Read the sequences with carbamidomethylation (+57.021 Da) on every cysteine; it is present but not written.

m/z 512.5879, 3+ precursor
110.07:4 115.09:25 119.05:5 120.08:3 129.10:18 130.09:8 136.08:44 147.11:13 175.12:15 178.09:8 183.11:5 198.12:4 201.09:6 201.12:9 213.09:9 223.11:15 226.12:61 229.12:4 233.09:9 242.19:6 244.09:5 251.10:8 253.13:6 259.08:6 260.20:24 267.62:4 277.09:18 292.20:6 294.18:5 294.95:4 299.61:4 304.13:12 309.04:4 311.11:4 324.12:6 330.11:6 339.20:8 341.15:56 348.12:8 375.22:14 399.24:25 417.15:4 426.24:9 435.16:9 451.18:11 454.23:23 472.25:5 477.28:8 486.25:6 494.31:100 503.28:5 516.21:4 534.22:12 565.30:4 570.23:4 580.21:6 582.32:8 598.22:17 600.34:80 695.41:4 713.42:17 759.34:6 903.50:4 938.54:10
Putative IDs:
1) YSAEM[+15.9949]PQLPQDLK (0.99)
PTMs: oxidation on M5; From protein: DNA polymerase alpha catalytic subunit (POLA1, P09884); Position in protein: 457-469; Protein's organism: Homo sapiens; Observed mass: 1534.742 Da; Residues whose order the peaks leave open: Y1-S2, A3-E4, P6-Q7
Peaks accounted for:
- 129.10: y1-H2O
- 130.09: y1-NH3
- 136.08: imm(Y)
- 147.11: y1
- 223.11: a2
- 233.09: b2-H2O
- 242.19: y2-H2O
- 251.10: b2
- 260.20: y2
- 304.13: b3-H2O
- 330.11: AEM[+15.9949]-H2O internal
- 339.20: PQL internal
- 341.15: PQD internal
- 348.12: AEM[+15.9949] internal
- 375.22: y3
- 435.16: SAEM[+15.9949] internal
- 451.18: b4
- 454.23: LPQD internal
- 486.25: y4-NH3
- 503.28: y4
- 534.22: b5-CH4SO
- 570.23: a5
- 580.21: b5-H2O
- 582.32: y5-H2O
- 598.22: b5
- 600.34: y5
- 695.41: y6-H2O
- 713.42: y6
- 759.34: b7-CH4SO
- 938.54: y8

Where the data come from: The analysed material came from Homo sapiens. The digestion used trypsin. The experiment used HCD for fragmentation.